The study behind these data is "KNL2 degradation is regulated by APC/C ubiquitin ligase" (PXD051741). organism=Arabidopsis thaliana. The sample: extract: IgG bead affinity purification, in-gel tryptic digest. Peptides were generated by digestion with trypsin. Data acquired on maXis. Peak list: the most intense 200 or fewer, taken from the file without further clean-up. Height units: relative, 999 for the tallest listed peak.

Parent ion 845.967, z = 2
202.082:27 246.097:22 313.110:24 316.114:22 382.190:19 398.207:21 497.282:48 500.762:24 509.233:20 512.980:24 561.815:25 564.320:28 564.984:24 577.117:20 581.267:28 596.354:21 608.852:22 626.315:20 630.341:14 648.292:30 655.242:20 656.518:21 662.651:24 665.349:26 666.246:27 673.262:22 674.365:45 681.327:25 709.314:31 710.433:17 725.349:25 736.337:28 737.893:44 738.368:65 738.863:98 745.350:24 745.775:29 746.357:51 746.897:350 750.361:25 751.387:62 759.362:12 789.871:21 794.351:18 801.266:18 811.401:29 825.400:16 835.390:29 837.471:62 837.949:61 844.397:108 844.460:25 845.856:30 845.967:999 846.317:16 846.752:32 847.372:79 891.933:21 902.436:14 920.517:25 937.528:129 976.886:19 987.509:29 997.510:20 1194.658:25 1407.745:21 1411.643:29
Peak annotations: 398.207 = y3 | 497.282 = y4 | 596.354 = y5 | 937.528 = y8 | 746.897 = y14++ | 626.315 = b7 | 1194.658 = b12 | 1407.745 = b14 | 920.517 = y8-NH3 | 737.893 = y14-H2O++ | 837.471 = p-NH3++ | 845.967 = p++
Best hit: VVSGPGEKPMIVVNHK
Posterior probability: 90%
PTMs: none | Molecular formula: C75H127N21O21S | Calculated monoisotopic mass: 1689.9236 Da | Intensity explained: 51% | Backbone bonds with an ion: 7 of 15 | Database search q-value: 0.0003 | Measured neutral mass: 1689.919 Da